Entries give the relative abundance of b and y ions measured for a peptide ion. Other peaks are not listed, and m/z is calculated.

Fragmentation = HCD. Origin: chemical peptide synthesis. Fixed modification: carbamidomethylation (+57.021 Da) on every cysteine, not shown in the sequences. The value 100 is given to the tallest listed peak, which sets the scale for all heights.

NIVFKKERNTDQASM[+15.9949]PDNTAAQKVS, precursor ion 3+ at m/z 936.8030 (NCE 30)
228.134 (I=100) "b2"
327.203 (I=73) "b3"
333.213 (I=58) "y3"
461.272 (I=15) "y4"
474.271 (I=12) "b4"
532.309 (I=15) "y5"
603.346 (I=12) "y6"
673.365 (I=58) "b11++"
704.394 (I=12) "y7"
737.394 (I=12) "b12++"
772.913 (I=35) "b13++"
816.429 (I=19) "b14++"
818.437 (I=12) "y8"
889.946 (I=69) "b15++"
995.986 (I=23) "b17++"
1030.516 (I=50) "y10"
1053.008 (I=12) "b18++"
1104.021 (I=35) "y20++"
1139.050 (I=27) "b20++"
1174.569 (I=42) "b21++"
1238.598 (I=58) "b22++"
1241.603 (I=15) "y22++"
1291.137 (I=15) "y23++"

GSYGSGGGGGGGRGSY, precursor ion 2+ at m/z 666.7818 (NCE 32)
145.061 (I=12) "b2"
182.081 (I=9) "y1"
269.113 (I=3) "y2"
308.124 (I=15) "b3"
326.135 (I=1) "y3"
355.664 (I=2) "y8++"
365.146 (I=12) "b4"
384.175 (I=2) "y9++"
412.686 (I=2) "y10++"
441.197 (I=4) "y11++"
452.178 (I=6) "b5"
484.713 (I=8) "y12++"
504.218 (I=14) "b13++"
509.199 (I=4) "b6"
513.223 (I=6) "y13++"
539.257 (I=7) "y5"
594.755 (I=18) "y14++"
596.279 (I=14) "y6"
623.242 (I=2) "b8"
653.300 (I=26) "y7"
710.322 (I=38) "y8"
767.343 (I=52) "y9"
824.365 (I=73) "y10"
881.386 (I=100) "y11"
968.418 (I=79) "y12"
1007.429 (I=11) "b13"
1025.439 (I=68) "y13"
1188.503 (I=6) "y14"

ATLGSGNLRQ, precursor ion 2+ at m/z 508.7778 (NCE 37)
147.076 (I=3) "y1"
173.092 (I=13) "b2"
303.178 (I=4) "y2"
416.262 (I=3) "y3"
530.305 (I=4) "y4"
587.326 (I=16) "y5"
674.358 (I=27) "y6"
731.379 (I=100) "y7"
844.464 (I=30) "y8"
945.511 (I=1) "y9"

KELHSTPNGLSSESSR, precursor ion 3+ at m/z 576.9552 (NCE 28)
175.119 (I=2) "y1"
254.648 (I=1) "b4++"
258.145 (I=2) "b2"
262.151 (I=1) "y2"
283.132 (I=1) "y5++"
326.648 (I=6) "y6++"
348.687 (I=5) "b6++"
349.183 (I=11) "y3"
371.229 (I=3) "b3"
383.190 (I=2) "y7++"
397.214 (I=2) "b7++"
454.235 (I=9) "b8++"
478.226 (I=13) "y4"
482.746 (I=30) "b9++"
508.288 (I=8) "b4"
517.249 (I=50) "y10++"
539.288 (I=34) "b10++"
565.258 (I=49) "y5"
567.773 (I=7) "y11++"
582.804 (I=12) "b11++"
595.320 (I=3) "b5"
611.289 (I=2) "y12++"
626.320 (I=1) "b12++"
652.290 (I=100) "y6"
679.818 (I=4) "y13++"
690.841 (I=1) "b13++"
696.367 (I=20) "b6"
765.374 (I=7) "y7"
822.395 (I=13) "y8"
907.463 (I=3) "b8"
936.438 (I=5) "y9"
964.485 (I=10) "b9"
1033.491 (I=5) "y10"
1077.569 (I=3) "b10"

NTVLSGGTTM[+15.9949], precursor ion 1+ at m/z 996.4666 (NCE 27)
166.053 (I=22) "y1"
216.098 (I=33) "b2"
267.101 (I=70) "y2"
315.166 (I=67) "b3"
368.149 (I=28) "y3"
425.170 (I=15) "y4"
428.250 (I=38) "b4"
482.192 (I=52) "y5"
515.282 (I=14) "b5"
569.224 (I=100) "y6"
572.304 (I=6) "b6"
629.325 (I=19) "b7"
682.308 (I=77) "y7"
730.373 (I=18) "b8"
781.376 (I=18) "y8"
831.421 (I=7) "b9"

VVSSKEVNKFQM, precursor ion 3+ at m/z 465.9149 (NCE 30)
150.058 (I=16) "y1"
199.144 (I=31) "b2"
278.117 (I=11) "y2"
425.185 (I=4) "y3"
512.268 (I=22) "y8++"
553.280 (I=10) "y4"
555.784 (I=14) "y9++"
599.300 (I=100) "y10++"
648.834 (I=38) "y11++"
667.323 (I=16) "y5"
766.392 (I=13) "y6"
895.434 (I=12) "y7"
1023.529 (I=3) "y8"

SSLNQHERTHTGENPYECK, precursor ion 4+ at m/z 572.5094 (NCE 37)
147.113 (I=28) "y1"
175.071 (I=26) "b2"
307.143 (I=100) "y2"
348.655 (I=59) "y5++"
436.186 (I=34) "y3"
530.257 (I=5) "b5"
531.245 (I=9) "b14+++"
595.787 (I=16) "b10++"
599.249 (I=60) "y4"
646.311 (I=8) "b11++"
667.316 (I=8) "b6"
674.821 (I=10) "b12++"
696.302 (I=69) "y5"
733.999 (I=5) "y18+++"
739.343 (I=22) "b13++"
796.358 (I=44) "b7"
810.345 (I=8) "y6"
810.857 (I=5) "y13++"
879.387 (I=5) "y14++"
926.422 (I=4) "b16++"
952.460 (I=5) "b8"
996.409 (I=4) "y8"
1053.507 (I=6) "b9"
1097.457 (I=5) "y9"
1190.566 (I=10) "b10"

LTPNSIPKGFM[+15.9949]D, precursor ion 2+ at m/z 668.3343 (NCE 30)
134.045 (I=1) "y1"
215.139 (I=10) "b2"
281.080 (I=6) "y2"
485.170 (I=2) "y4"
561.268 (I=100) "y10++"
611.792 (I=6) "y11++"
613.265 (I=2) "y5"
626.351 (I=1) "b6"
710.318 (I=73) "y6"
823.402 (I=7) "y7"
910.434 (I=16) "y8"
1024.477 (I=10) "y9"
1121.530 (I=12) "y10"